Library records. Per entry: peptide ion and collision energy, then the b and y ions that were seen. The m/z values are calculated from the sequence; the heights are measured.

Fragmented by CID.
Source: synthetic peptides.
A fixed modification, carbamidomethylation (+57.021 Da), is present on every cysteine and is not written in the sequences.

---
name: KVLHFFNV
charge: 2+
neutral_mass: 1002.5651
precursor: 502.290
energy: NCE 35
ions:
  - [228.171, 18, "b2"]
  - [232.129, 23, "y2"]
  - [239.660, 13, "b4(2+)"]
  - [313.195, 3, "b5(2+)"]
  - [332.166, 3, "y5(2+)"]
  - [341.255, 16, "b3"]
  - [379.198, 19, "y3"]
  - [386.729, 8, "b6(2+)"]
  - [388.708, 11, "y6(2+)"]
  - [438.242, 11, "y7(2+)"]
  - [443.750, 100, "b7(2+)"]
  - [478.314, 53, "b4"]
  - [526.266, 15, "y4"]
  - [625.382, 25, "b5"]
  - [663.325, 31, "y5"]
  - [772.450, 32, "b6"]
  - [776.409, 13, "y6"]
  - [875.477, 13, "y7"]
  - [886.493, 5, "b7"]

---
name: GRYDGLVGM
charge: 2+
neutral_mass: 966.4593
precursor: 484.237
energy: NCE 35
ions:
  - [150.058, 9, "y1"]
  - [207.080, 46, "y2"]
  - [306.148, 19, "y3"]
  - [381.201, 6, "b7(2+)"]
  - [409.711, 9, "b8(2+)"]
  - [419.232, 1, "y4"]
  - [455.726, 1, "y8(2+)"]
  - [476.254, 9, "y5"]
  - [492.220, 2, "b4"]
  - [662.326, 33, "b6"]
  - [761.394, 100, "b7"]
  - [818.416, 21, "b8"]

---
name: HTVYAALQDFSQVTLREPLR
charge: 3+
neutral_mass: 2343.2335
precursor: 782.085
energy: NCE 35
ions:
  - [239.114, 4, "b2"]
  - [338.182, 3, "b3"]
  - [385.256, 11, "y3"]
  - [501.246, 2, "b4"]
  - [514.298, 2, "y4"]
  - [556.333, 1, "y9(2+)"]
  - [572.283, 2, "b5"]
  - [573.783, 1, "b10(2+)"]
  - [599.849, 13, "y10(2+)"]
  - [617.299, 1, "b11(2+)"]
  - [643.320, 3, "b6"]
  - [673.383, 43, "y11(2+)"]
  - [681.328, 1, "b12(2+)"]
  - [730.862, 3, "b13(2+)"]
  - [756.404, 6, "b7"]
  - [794.926, 9, "y13(2+)"]
  - [837.928, 1, "b15(2+)"]
  - [851.468, 11, "y14(2+)"]
  - [884.462, 2, "b8"]
  - [886.986, 20, "y15(2+)"]
  - [915.979, 2, "b16(2+)"]
  - [922.505, 24, "y16(2+)"]
  - [980.500, 3, "b17(2+)"]
  - [983.600, 2, "y8"]
  - [999.489, 3, "b9"]
  - [1004.037, 71, "y17(2+)"]
  - [1053.571, 100, "y18(2+)"]
  - [1085.568, 3, "b19(2+)"]
  - [1104.095, 53, "y19(2+)"]
  - [1111.658, 3, "y9"]
  - [1198.690, 1, "y10"]

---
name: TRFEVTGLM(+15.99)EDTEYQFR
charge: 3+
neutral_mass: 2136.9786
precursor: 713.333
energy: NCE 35
ions:
  - [203.116, 1, "b3(2+)"]
  - [258.156, 2, "b2"]
  - [307.158, 2, "y4(2+)"]
  - [317.171, 3, "b5(2+)"]
  - [322.187, 25, "y2"]
  - [371.680, 13, "y5(2+)"]
  - [405.224, 6, "b3"]
  - [422.203, 9, "y6(2+)"]
  - [450.246, 33, "y3"]
  - [452.748, 14, "b8(2+)"]
  - [479.717, 5, "y7(2+)"]
  - [526.266, 25, "b9(2+)"]
  - [534.267, 8, "b4"]
  - [544.238, 9, "y8(2+)"]
  - [590.787, 28, "b10(2+)"]
  - [613.309, 85, "y4"]
  - [617.756, 51, "y9(2+)"]
  - [633.336, 43, "b5"]
  - [648.300, 39, "b11(2+)"]
  - [674.298, 15, "y10(2+)"]
  - [698.824, 56, "b12(2+)"]
  - [702.809, 9, "y11(2+)"]
  - [734.383, 12, "b6"]
  - [742.352, 34, "y5"]
  - [753.332, 17, "y12(2+)"]
  - [763.346, 45, "b13(2+)"]
  - [791.405, 10, "b7"]
  - [802.867, 13, "y13(2+)"]
  - [843.400, 25, "y6"]
  - [844.877, 100, "b14(2+)"]
  - [867.388, 6, "y14(2+)"]
  - [904.489, 39, "b8"]
  - [908.907, 40, "b15(2+)"]
  - [958.427, 14, "y7"]
  - [982.441, 36, "b16(2+)"]
  - [1018.973, 4, "y16(2+)"]
  - [1051.524, 11, "b9"]
  - [1087.469, 22, "y8"]
  - [1180.567, 3, "b10"]
  - [1234.505, 14, "y9"]
  - [1295.594, 5, "b11"]

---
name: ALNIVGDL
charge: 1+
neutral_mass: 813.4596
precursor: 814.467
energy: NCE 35
ions:
  - [299.171, 23, "b3"]
  - [403.219, 8, "y4"]
  - [412.255, 51, "b4"]
  - [511.324, 100, "b5"]
  - [516.303, 10, "y5"]
  - [568.345, 26, "b6"]
  - [630.346, 17, "y6"]
  - [683.372, 85, "b7"]
  - [743.430, 1, "y7"]

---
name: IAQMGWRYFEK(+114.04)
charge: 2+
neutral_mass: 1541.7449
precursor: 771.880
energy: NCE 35
ions:
  - [261.156, 19, "y1"]
  - [313.187, 11, "b3"]
  - [390.198, 11, "y2"]
  - [444.228, 4, "b4"]
  - [501.249, 5, "b5"]
  - [521.759, 2, "y6(2+)"]
  - [537.267, 13, "y3"]
  - [577.284, 1, "b9(2+)"]
  - [615.790, 5, "y8(2+)"]
  - [641.805, 6, "b10(2+)"]
  - [679.819, 20, "y9(2+)"]
  - [687.328, 11, "b6"]
  - [700.330, 20, "y4"]
  - [715.338, 100, "y10(2+)"]
  - [843.429, 23, "b7"]
  - [856.431, 24, "y5"]
  - [1006.493, 20, "b8"]
  - [1042.510, 16, "y6"]
  - [1099.532, 38, "y7"]
  - [1153.561, 38, "b9"]
  - [1230.572, 20, "y8"]
  - [1282.604, 46, "b10"]
  - [1358.631, 1, "y9"]

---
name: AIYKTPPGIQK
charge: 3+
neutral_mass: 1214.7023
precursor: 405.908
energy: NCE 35
ions:
  - [185.128, 10, "b2"]
  - [320.195, 3, "y6(2+)"]
  - [337.697, 3, "b6(2+)"]
  - [386.224, 1, "b7(2+)"]
  - [434.766, 1, "y8(2+)"]
  - [445.277, 3, "y4"]
  - [516.298, 100, "y9(2+)"]
  - [542.330, 4, "y5"]
  - [572.840, 1, "y10(2+)"]
  - [577.334, 1, "b5"]
  - [639.382, 1, "y6"]
  - [740.430, 1, "y7"]

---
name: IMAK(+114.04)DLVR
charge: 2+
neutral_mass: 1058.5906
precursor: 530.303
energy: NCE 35
ions:
  - [175.119, 12, "y1"]
  - [245.132, 11, "b2"]
  - [274.187, 10, "y2"]
  - [316.169, 3, "b3"]
  - [372.722, 5, "y5(2+)"]
  - [387.271, 11, "y3"]
  - [393.713, 1, "b6(2+)"]
  - [408.240, 48, "y6(2+)"]
  - [443.247, 4, "b7(2+)"]
  - [473.761, 57, "y7(2+)"]
  - [502.298, 100, "y4"]
  - [558.307, 9, "b4"]
  - [673.334, 10, "b5"]
  - [744.436, 15, "y5"]
  - [786.418, 5, "b6"]
  - [815.473, 82, "y6"]
  - [885.486, 12, "b7"]
  - [946.514, 7, "y7"]

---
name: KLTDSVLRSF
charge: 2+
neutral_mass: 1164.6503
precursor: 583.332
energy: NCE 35
ions:
  - [242.186, 10, "b2"]
  - [253.118, 3, "y2"]
  - [343.234, 4, "b3"]
  - [409.219, 13, "y3"]
  - [412.219, 1, "y7(2+)"]
  - [457.277, 20, "b8(2+)"]
  - [458.261, 41, "b4"]
  - [500.793, 20, "b9(2+)"]
  - [519.285, 1, "y9(2+)"]
  - [522.303, 22, "y4"]
  - [545.293, 3, "b5"]
  - [621.372, 12, "y5"]
  - [644.361, 7, "b6"]
  - [708.404, 77, "y6"]
  - [757.445, 7, "b7"]
  - [823.431, 27, "y7"]
  - [913.547, 2, "b8"]
  - [924.479, 100, "y8"]
  - [1000.579, 1, "b9"]
  - [1037.563, 57, "y9"]

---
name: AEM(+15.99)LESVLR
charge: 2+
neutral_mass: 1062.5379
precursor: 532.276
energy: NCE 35
ions:
  - [175.119, 6, "y1"]
  - [201.087, 8, "b2"]
  - [288.203, 19, "y2"]
  - [348.122, 30, "b3"]
  - [387.271, 14, "y3"]
  - [432.236, 100, "y7(2+)"]
  - [461.206, 17, "b4"]
  - [474.303, 59, "y4"]
  - [496.758, 8, "y8(2+)"]
  - [590.249, 26, "b5"]
  - [603.346, 66, "y5"]
  - [677.281, 7, "b6"]
  - [716.430, 68, "y6"]
  - [776.349, 6, "b7"]
  - [863.466, 45, "y7"]
  - [889.434, 9, "b8"]

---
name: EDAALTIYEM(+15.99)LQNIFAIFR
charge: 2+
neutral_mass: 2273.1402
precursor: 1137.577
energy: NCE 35
ions:
  - [322.187, 22, "y2"]
  - [387.151, 2, "b4"]
  - [435.271, 30, "y3"]
  - [500.235, 7, "b5"]
  - [506.309, 72, "y4"]
  - [561.327, 3, "y9(2+)"]
  - [601.283, 6, "b6"]
  - [634.845, 1, "y10(2+)"]
  - [653.377, 100, "y5"]
  - [714.367, 13, "b7"]
  - [766.461, 32, "y6"]
  - [837.440, 6, "y13(2+)"]
  - [877.430, 10, "b8"]
  - [880.504, 68, "y7"]
  - [887.963, 5, "y14(2+)"]
  - [944.505, 7, "y15(2+)"]
  - [980.024, 5, "y16(2+)"]
  - [1006.473, 40, "b9"]
  - [1008.562, 65, "y8"]
  - [1015.543, 4, "y17(2+)"]
  - [1073.056, 7, "y18(2+)"]
  - [1121.647, 34, "y9"]
  - [1153.508, 5, "b10"]
  - [1266.592, 16, "b11"]
  - [1268.682, 26, "y10"]
  - [1394.651, 17, "b12"]
  - [1397.725, 38, "y11"]
  - [1508.694, 9, "b13"]
  - [1560.788, 73, "y12"]
  - [1621.778, 61, "b14"]
  - [1673.872, 11, "y13"]
  - [1768.846, 27, "b15"]
  - [1774.920, 17, "y14"]
  - [1839.883, 30, "b16"]
  - [1952.967, 71, "b17"]